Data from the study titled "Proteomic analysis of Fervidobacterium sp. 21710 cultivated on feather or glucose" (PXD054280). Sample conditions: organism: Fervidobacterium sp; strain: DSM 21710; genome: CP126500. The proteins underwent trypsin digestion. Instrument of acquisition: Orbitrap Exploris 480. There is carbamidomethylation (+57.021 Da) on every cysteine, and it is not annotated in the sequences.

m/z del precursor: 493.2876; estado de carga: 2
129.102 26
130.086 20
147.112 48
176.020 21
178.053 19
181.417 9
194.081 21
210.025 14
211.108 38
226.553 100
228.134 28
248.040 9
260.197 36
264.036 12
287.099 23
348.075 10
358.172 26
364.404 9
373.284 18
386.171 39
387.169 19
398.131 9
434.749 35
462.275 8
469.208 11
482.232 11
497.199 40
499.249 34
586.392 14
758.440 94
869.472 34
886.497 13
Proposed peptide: VQGDNVIIK, probability 0.99
Chemical formula: C43H76N12O14; Error: +0.3 ppm; Bond coverage: 6 of 8; Stretches of unproven order: G3-D4, N5-V6
Interpreted peaks: [(129.10, "y1-H2O"), (130.09, "y1-NH3"), (147.11, "y1"), (211.11, "b2-NH3"), (228.13, "b2"), (260.20, "y2"), (287.10, "int GDN"), (373.28, "y3"), (434.75, "y8-H2O++"), (497.20, "b5-NH3"), (586.39, "y5"), (758.44, "y7"), (869.47, "y8-NH3"), (886.50, "y8")]